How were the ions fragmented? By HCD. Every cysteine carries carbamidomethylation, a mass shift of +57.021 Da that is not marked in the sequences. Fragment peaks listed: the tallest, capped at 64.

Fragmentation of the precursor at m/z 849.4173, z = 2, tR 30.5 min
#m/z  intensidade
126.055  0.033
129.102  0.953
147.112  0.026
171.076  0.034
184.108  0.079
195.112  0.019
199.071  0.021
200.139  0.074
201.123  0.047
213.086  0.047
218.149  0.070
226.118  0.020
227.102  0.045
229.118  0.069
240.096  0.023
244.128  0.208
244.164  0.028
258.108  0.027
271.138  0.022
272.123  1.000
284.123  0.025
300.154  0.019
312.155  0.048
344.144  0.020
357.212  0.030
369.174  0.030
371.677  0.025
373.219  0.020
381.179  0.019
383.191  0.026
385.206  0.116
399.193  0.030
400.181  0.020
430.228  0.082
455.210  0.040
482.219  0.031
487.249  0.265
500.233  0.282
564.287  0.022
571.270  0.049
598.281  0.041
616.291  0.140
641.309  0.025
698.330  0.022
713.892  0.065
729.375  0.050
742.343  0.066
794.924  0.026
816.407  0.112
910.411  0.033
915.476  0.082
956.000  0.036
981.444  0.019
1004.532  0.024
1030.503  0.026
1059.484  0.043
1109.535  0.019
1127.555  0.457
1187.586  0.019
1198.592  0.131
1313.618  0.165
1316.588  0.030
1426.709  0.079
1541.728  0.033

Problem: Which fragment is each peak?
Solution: y1-H2O 129.102; y11 1127.555; b4 500.233; y5 487.249; y6 616.291; y12 1198.592; y8 816.407; y9 915.476; y4 430.228; y7 729.375; b5 571.270; PDV internal 312.155; y6-H2O 598.281; b4-H2O 482.219; b2 258.108; APDV internal 383.191; y10 1030.503; y1 147.112; PDVSLE internal 641.309; APD internal 284.123; b2-H2O 240.096; y11++ 564.287; LEG internal 300.154; y11-H2O 1109.535

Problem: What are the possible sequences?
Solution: (carb)-VDIEAPDVSLEGPEGK (very strong)

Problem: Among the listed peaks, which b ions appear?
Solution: b2, b4 and b5.

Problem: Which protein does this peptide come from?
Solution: Neuroblast differentiation-associated protein AHNAK (AHNAK, Q09666), residues 1162 to 1177.